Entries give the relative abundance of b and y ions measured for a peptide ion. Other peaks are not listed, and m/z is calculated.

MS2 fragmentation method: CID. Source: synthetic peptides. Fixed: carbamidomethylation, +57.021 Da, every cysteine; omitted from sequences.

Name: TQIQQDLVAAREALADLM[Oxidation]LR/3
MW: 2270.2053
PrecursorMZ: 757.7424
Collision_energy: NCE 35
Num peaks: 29
230.11 6 b2
343.20 4 b3
471.26 2 b4
548.32 4 y4
599.31 2 b5
602.33 5 y10++
612.84 1 b11++
637.85 8 y11++
663.35 5 y5
673.37 15 y12++
677.36 2 b12++
712.88 3 b13++
714.34 2 b6
722.90 4 y13++
734.39 8 y6
769.42 2 b14++
779.44 5 y14++
804.94 2 b15++
836.96 6 y15++
847.47 5 y7
862.45 2 b16++
900.99 25 y16++
918.51 2 y8
926.49 2 b8
965.01 50 y17++
997.53 2 b9
1021.56 100 y18++
1047.55 2 y9
1068.57 1 b10

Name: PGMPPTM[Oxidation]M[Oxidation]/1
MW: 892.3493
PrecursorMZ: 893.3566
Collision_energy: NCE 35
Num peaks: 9
383.17 3 b4
414.14 4 y3
480.23 8 b5
511.19 7 y4
581.28 7 b6
608.24 54 y5
728.31 100 b7
739.28 22 y6
796.30 3 y7

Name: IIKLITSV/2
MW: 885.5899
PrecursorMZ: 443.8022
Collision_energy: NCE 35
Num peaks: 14
205.12 7 y2
227.18 32 b2
306.17 21 y3
355.27 5 b3
385.26 8 b7++
387.26 4 y7++
419.25 3 y4
468.35 4 b4
532.33 9 y5
581.44 29 b5
660.43 100 y6
682.49 12 b6
769.52 10 b7
773.51 6 y7

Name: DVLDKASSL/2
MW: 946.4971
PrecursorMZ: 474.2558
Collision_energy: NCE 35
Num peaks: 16
215.10 37 b2
219.13 5 y2
306.17 1 y3
328.19 10 b3
367.21 8 y7++
377.20 3 y4
408.71 13 b8++
416.74 3 y8++
443.21 6 b4
505.30 4 y5
571.31 2 b5
620.33 29 y6
642.35 2 b6
729.38 6 b7
733.41 100 y7
816.41 8 b8